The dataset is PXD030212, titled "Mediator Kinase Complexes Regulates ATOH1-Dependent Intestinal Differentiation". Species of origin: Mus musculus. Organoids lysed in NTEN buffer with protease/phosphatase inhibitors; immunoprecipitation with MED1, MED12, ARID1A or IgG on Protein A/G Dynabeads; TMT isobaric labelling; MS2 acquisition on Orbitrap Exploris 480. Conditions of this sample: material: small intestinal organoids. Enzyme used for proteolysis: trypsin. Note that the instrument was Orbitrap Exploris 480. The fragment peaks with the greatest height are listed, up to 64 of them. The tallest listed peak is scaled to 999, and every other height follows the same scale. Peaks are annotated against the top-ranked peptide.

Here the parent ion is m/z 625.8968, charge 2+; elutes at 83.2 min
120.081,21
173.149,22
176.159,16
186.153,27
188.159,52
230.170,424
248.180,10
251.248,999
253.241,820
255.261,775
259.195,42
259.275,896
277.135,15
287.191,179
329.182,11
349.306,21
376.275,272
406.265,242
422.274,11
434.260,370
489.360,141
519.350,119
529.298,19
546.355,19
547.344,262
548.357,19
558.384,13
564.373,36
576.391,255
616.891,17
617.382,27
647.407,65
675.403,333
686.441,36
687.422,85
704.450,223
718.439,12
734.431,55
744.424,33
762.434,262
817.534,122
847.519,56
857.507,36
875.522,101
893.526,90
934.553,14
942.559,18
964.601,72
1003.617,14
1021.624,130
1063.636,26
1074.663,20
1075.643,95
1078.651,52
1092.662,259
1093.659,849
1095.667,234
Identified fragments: 376.275 (y1 +K(+229.16)), 489.360 (y2 +L), 576.391 (y3 +S), 704.450 (y4 +Q), 817.534 (y5 +I), 964.601 (y6 +F), 287.191 (b1 +(+229.16)-G), 434.260 (b2 +F), 547.344 (b3 +I), 675.403 (b4 +Q), 762.434 (b5 +S), 875.522 (b6 +L), 558.384 (y3-H2O), 686.441 (y4-H2O), 687.422 (y4-NH3), 744.424 (b5-H2O), 857.507 (b6-H2O), 259.195 (a1), 406.265 (a2), 519.350 (a3), 647.407 (a4), 847.519 (a6), 616.891 (precursor-H2O++), 617.382 (precursor-NH3++), 329.182 (internal IQS), 120.081 (imm F), 230.170 (cleaved tag)
Best hit: (+229.16)-GFIQSLK(+229.16) [0.99]
Mods: a TMT 6/10/11-plex tag on the N-terminus and a TMT 6/10/11-plex tag on K7
Calculated mass: 1249.7800 Da
Explained intensity: 40%
Source protein: Immunoglobulin G-binding protein A (spa, P38507)
Species: Staphylococcus aureus
Cleavage: one end was not made by the enzyme